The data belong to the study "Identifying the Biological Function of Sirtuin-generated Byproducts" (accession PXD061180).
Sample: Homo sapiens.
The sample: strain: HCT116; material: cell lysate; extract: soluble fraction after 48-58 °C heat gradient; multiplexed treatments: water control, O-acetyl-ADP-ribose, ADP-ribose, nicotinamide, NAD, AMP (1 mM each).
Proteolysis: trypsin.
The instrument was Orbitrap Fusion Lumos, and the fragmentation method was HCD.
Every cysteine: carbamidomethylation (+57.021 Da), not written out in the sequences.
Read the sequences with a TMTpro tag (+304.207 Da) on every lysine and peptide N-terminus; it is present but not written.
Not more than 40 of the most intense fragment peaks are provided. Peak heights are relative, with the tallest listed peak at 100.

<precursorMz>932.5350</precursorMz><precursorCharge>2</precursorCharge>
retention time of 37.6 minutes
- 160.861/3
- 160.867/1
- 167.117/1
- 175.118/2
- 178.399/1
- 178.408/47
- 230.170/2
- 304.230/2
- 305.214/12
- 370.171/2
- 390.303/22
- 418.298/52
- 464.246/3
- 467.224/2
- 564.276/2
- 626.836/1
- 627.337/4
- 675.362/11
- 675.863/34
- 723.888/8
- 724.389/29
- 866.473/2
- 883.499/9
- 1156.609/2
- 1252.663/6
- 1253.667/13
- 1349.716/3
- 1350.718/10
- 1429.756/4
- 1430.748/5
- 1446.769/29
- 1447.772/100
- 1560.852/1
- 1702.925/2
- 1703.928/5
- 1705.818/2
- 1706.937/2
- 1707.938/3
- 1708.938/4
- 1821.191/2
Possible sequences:
- IPPPGSQPPVLNTSR | 0.90
Backbone bonds with an ion: 5 of 14; Measured neutral mass: 1863.055 Da; Residues the ladder does not order: P4-Q7, P8-S14
Assigned peaks: 175.118 is y1; 305.214 is whole tag; 370.171 is internal PGSQ; 390.303 is a1; 418.298 is b1; 467.224 is internal PPGSQ; 564.276 is internal PPPGSQ; 626.836 is y12++; 675.362 is y13++; 723.888 is y14++; 866.473 is y8-NH3; 883.499 is y8; 1252.663 is y12; 1349.716 is y13; 1446.769 is y14